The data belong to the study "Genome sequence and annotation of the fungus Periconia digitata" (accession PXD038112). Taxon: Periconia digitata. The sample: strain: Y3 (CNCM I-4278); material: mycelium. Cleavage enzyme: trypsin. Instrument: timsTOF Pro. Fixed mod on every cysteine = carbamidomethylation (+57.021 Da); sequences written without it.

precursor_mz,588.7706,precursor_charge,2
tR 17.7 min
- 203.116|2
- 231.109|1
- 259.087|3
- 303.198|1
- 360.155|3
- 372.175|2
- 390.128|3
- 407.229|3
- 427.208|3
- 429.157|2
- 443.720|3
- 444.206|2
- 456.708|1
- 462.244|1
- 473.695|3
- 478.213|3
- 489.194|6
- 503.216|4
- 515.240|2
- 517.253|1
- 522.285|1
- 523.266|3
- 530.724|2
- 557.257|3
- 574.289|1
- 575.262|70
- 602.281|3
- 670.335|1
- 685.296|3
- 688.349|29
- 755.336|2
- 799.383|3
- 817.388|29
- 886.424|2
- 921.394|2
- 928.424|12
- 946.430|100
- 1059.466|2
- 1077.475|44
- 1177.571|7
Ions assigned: 203.116 is a_2; 360.155 is b_3; 372.175 is EEL internal; 390.128 is MEE internal; 429.157 is PTDD internal; 478.213 is y_4; 489.194 is b_4; 503.216 is MEEL internal; 530.724 is y_9-NH3(2+); 557.257 is y_5-H2O; 574.289 is a_5; 575.262 is y_5; 602.281 is b_5; 670.335 is y_6-H2O; 688.349 is y_6; 799.383 is y_7-H2O; 817.388 is y_7; 928.424 is y_8-H2O; 946.430 is y_8; 1059.466 is y_9-H2O; 1077.475 is y_9
Leading candidate: VMEELPTDDK
Conf.: confident
Other possibilities: none in contention
Monoisotopic mass: 1175.5380 Da | Precursor error: -9.6 ppm | Explained intensity: 88% | Cleavages seen: 6 of 9 | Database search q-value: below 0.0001 | Protein match: 26S proteasome regulatory subunit RPN2 (PDIGIT_LOCUS9031, A0A9W4XLF8) | Protein's organism: Periconia digitata